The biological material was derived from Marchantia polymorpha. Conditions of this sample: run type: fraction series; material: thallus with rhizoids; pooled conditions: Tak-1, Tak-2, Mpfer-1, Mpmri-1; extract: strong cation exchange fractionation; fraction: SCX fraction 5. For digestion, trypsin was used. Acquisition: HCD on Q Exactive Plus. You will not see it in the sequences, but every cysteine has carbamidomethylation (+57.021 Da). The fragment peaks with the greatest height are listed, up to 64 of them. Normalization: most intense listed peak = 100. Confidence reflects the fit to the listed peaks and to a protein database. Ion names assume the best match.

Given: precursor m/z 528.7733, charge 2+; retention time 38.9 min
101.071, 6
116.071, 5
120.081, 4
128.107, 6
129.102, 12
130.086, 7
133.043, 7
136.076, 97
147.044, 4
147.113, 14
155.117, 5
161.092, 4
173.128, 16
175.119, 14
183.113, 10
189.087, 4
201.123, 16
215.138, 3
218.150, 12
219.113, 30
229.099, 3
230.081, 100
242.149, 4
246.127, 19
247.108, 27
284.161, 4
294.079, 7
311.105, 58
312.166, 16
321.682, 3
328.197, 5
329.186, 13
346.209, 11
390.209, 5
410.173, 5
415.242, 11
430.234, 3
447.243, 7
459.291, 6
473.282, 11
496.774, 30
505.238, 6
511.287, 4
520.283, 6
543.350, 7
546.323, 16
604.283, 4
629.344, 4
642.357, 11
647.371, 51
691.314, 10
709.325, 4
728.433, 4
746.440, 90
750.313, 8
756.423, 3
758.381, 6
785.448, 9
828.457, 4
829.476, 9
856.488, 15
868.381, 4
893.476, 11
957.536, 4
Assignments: [(101.07, "imm. Q"), (129.10, "y_1-H2O"), (130.09, "y_1-NH3"), (136.08, "imm. Y"), (147.11, "y_1"), (161.09, "TS-CO internal"), (189.09, "TS internal"), (201.12, "y_2-NH3"), (218.15, "y_2"), (242.15, "LQ internal"), (247.11, "b_2-CH4SO"), (311.11, "b_2"), (328.20, "y_3-H2O"), (346.21, "y_3"), (410.17, "b_3"), (415.24, "y_8-CH4SO++"), (447.24, "y_8++"), (459.29, "y_4"), (496.77, "precursor-CH4SO++"), (546.32, "y_5"), (647.37, "y_6"), (728.43, "y_7-H2O"), (746.44, "y_7"), (829.48, "y_8-CH4SO"), (893.48, "y_8")]
Plausible peptides:
- YM(ox)VTSLQAK (0.99)
Calculated mass: 1055.5321 Da
Share of listed intensity explained: 56%
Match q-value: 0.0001
Neutral mass: 1055.532 Da